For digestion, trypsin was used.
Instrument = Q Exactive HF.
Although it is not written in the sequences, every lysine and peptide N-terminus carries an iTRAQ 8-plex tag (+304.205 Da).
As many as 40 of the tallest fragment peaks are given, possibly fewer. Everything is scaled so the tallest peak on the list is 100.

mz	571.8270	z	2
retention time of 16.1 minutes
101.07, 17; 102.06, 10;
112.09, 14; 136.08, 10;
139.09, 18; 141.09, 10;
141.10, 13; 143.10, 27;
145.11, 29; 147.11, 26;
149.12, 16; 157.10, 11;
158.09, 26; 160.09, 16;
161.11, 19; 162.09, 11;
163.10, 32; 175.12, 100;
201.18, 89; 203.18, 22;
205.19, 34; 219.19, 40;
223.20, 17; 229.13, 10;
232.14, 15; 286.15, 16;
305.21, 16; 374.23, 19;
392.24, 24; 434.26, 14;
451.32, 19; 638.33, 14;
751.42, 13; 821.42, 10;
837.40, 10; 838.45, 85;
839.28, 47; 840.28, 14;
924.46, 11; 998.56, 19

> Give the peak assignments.
y1 (175.12) | y5 (638.33) | y6 (751.42) | b1 (392.24) | y1-NH3 (158.09) | y2-NH3 (286.15) | Imm-Q (101.07) | Imm-R-NH3 (112.09)

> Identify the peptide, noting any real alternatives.
SITSFQR [probable]

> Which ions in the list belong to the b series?
b1.

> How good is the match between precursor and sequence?
Expected m/z 571.8272; deviation -0.3 ppm.

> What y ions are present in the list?
y1, y5 and y6.

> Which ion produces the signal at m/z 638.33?
Peak m/z 638.33 -> y5: the last 5 residues (TSFQR), charge 1+.